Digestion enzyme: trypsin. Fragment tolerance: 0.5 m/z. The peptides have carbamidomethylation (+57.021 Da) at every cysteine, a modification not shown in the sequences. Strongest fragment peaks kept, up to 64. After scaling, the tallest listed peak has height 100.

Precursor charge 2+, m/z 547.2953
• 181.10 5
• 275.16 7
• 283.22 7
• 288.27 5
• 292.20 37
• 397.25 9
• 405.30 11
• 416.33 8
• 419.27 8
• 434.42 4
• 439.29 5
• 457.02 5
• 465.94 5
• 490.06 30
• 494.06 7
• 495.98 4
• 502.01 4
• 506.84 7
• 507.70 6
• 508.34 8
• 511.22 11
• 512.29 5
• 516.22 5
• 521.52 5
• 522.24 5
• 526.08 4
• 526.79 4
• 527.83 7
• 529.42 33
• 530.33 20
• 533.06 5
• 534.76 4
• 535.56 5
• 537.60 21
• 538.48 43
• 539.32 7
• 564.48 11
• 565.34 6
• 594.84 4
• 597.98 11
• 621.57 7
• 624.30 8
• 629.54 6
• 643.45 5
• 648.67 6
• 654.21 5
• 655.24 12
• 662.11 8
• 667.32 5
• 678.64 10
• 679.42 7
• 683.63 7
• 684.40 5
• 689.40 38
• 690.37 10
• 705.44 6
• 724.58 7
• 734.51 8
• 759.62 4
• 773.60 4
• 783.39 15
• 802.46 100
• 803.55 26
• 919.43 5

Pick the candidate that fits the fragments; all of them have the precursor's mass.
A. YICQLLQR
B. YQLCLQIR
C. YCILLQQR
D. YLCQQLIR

Answer B: YQLCLQIR. A count of matched b and y ions gives 6 for A, 11 for B, 2 for C and 5 for D.

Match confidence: 99%
Assignments: y2 +IR 288.27, y3 +Q 416.33, y4 +L 529.42, y5 +C 689.40, y6 +L 802.46, b2 +YQ 292.20, b3 +L 405.30, b4 +C 565.34, b2-NH3 275.16, parent-H2O++ 538.48, y5 isotope 690.37, y6 isotope 803.55